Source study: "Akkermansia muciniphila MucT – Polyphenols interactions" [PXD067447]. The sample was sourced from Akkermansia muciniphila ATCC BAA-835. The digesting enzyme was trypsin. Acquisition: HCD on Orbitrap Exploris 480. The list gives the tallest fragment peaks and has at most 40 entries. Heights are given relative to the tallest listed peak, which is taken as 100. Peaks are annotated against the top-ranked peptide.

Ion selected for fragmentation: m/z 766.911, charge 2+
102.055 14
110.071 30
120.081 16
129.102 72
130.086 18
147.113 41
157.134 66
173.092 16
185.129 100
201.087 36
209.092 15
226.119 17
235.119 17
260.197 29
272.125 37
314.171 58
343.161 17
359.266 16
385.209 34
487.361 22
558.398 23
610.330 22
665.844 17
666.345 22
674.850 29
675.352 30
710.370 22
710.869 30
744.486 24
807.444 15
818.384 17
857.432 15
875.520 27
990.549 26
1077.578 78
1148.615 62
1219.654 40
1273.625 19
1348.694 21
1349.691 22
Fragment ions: y1 = 147.113 | y2 = 260.197 | y3 = 359.266 | y4 = 487.361 | y5 = 558.398 | y7 = 875.520 | y8 = 990.549 | y9 = 1077.578 | y10 = 1148.615 | y11 = 1219.654 | y11²⁺ = 610.330 | y12 = 1348.694 | y12²⁺ = 674.850 | y13²⁺ = 710.370 | b2 = 185.129 | b3 = 314.171 | b4 = 385.209 | b12 = 1273.625 | y1-H2O = 129.102 | y1-NH3 = 130.086 | y12-H2O²⁺ = 665.844 | a2 = 157.134 | internal-AE-CO = 173.092 | internal-AE = 201.087 | internal-AEA = 272.125 | internal-AEAA = 343.161 | immonium E = 102.055 | y12-H2O²⁺ isotope = 666.345 | y12²⁺ isotope = 675.352 | y13²⁺ isotope = 710.869 | y12 isotope = 1349.691
Peptide call: LAEAASDMWAKVIK
ID confidence: 0.99
Could also be: -
PTMs: none
Matched intensity: 86%
Source protein: Vitamin B12-dependent ribonucleotide reductase (Amuc_1970, B2UNR7)
Residues: 665-678
Species: Akkermansia muciniphila
Measured neutral mass: 1531.807 Da